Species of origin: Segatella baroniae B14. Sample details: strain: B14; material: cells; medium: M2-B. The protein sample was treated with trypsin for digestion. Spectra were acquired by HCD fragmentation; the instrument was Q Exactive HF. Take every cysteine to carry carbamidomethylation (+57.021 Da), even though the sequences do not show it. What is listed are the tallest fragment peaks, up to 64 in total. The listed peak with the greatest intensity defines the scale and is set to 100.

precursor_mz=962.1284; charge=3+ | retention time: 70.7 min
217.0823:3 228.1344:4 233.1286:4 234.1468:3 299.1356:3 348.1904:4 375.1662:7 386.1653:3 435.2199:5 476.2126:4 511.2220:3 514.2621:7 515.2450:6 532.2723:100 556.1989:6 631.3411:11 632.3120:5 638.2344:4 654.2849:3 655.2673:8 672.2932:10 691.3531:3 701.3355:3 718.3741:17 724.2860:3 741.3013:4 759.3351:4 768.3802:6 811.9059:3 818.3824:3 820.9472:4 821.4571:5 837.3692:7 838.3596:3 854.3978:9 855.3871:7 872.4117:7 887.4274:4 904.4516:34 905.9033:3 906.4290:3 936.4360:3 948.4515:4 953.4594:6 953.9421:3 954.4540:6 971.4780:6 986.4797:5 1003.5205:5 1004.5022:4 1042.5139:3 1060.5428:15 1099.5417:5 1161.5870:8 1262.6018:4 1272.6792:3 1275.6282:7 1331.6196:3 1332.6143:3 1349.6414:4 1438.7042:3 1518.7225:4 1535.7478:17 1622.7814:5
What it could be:
1. TDANGNVSIVQYSPYNTGVWSVPSNSK (confidence 0.99)
Modifications: none; Formula: C126H190N34O44; Calculated mass: 2883.3675 Da; Mass error: -1.4 ppm; Matched intensity: 83%; Bond coverage: 20 of 26; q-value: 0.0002; From protein: LPS-assembly protein LptD central domain-containing protein (PBR_1820, D8DUR9); Taxon: Segatella baroniae; Precursor neutral mass: 2883.363 Da; Residues whose order the peaks leave open: T1-D2, A3-V7, S26-K27
Annotated peaks:
| m/z | ion |
|---|---|
| 234.1468 | y2 |
| 348.1904 | y3 |
| 435.2199 | y4 |
| 532.2723 | y5 |
| 631.3411 | y6 |
| 718.3741 | y7 |
| 904.4516 | y8 |
| 1003.5205 | y9 |
| 1060.5428 | y10 |
| 1161.5870 | y11 |
| 1275.6282 | y12 |
| 1438.7042 | y13 |
| 1535.7478 | y14 |
| 768.3802 | y14++ |
| 1622.7814 | y15 |
| 217.0823 | b2 |
| 672.2932 | b7 |
| 759.3351 | b8 |
| 872.4117 | b9 |
| 971.4780 | b10 |
| 1099.5417 | b11 |
| 1262.6018 | b12 |
| 1349.6414 | b13 |
| 514.2621 | y5-H2O |
| 515.2450 | y5-NH3 |
| 887.4274 | y8-NH3 |
| 1518.7225 | y14-NH3 |
| 948.4515 | y17-H2O++ |
| 556.1989 | b6-NH3 |
| 654.2849 | b7-H2O |
| 655.2673 | b7-NH3 |
| 854.3978 | b9-H2O |
| 855.3871 | b9-NH3 |
| 953.4594 | b10-H2O |
| 954.4540 | b10-NH3 |
| 1331.6196 | b13-H2O |
| 1332.6143 | b13-NH3 |
| 228.1344 | internal-VQ |
| 299.1356 | internal-PSN |
| 375.1662 | internal-PYN |
| 386.1653 | internal-PSNS |
| 476.2126 | internal-QYSP |
| 511.2220 | internal-YSPY |